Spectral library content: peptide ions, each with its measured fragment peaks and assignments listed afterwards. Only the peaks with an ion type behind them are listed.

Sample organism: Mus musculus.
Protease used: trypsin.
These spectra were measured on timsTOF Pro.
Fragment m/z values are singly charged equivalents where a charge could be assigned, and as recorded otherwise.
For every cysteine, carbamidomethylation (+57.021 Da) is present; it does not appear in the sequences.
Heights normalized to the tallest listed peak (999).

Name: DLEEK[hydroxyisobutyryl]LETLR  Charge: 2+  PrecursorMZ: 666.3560
288.201	18 (y2)
358.165	69 (b3)
389.250	25 (y3)
487.211	26 (b4)
500.284	11 (y4-18)
518.293	155 (y4)
608.835	44 (y9^2)
631.379	238 (y5)
701.338	89 (b5)
814.417	52 (b6)
827.507	17 (y6-18)
845.511	135 (y6)
925.458	20 (b7-18)
943.463	11 (b7)
944.467	13 (b7 13C)
956.534	12 (y7-18)
974.554	185 (y7)
1026.491	11 (b8-18)
1044.502	11 (b8)
1085.580	17 (y8-18)
1103.597	79 (y8)
1331.706	999 (precursor)
Assignment confidence: 0.90

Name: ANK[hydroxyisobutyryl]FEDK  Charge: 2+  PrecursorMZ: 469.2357
262.141	20 (y2)
373.173	28 (y3-18)
382.212	15 (b3-18)
383.194	41 (b3-17)
391.184	66 (y3)
400.219	86 (b3)
460.227	98 (precursor-18^2)
460.724	114 (precursor-17^2)
530.262	16 (b4-17)
538.252	264 (y4)
676.330	43 (b5)
752.384	334 (y5)
763.361	11 (a6)
774.337	20 (b6-17)
791.358	48 (b6)
848.416	60 (y6-18)
866.427	205 (y6)
937.464	999 (precursor)
Assignment confidence: 0.90

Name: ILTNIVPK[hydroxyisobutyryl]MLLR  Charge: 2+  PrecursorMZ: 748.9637
328.224	48 (b3)
329.180	47 (internal LTN)
401.289	17 (y3)
442.261	130 (b4)
471.795	18 (y7^2)
472.297	20 (y7^2 13C)
527.355	89 (a5)
532.323	41 (y4)
538.322	58 (b5-17)
555.356	99 (b5)
626.424	20 (a6)
654.415	217 (b6)
683.922	33 (y11-17^2)
843.508	999 (y6)
942.580	469 (y7)
1055.665	116 (y8)
1270.746	47 (y10)
1496.916	341 (precursor)
Assignment confidence: 0.90

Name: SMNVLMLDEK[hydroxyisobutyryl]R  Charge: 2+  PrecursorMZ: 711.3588
219.081	17 (b2)
333.121	52 (b3)
389.247	32 (y2)
432.189	81 (b4)
518.296	26 (y3)
527.266	24 (b5-18)
545.275	72 (b5)
593.803	20 (y9-17^2)
633.319	149 (y4)
746.404	198 (y5)
772.377	23 (b7-17)
877.442	253 (y6)
990.525	367 (y7)
1089.600	49 (y8)
1421.717	999 (precursor)
Assignment confidence: 0.90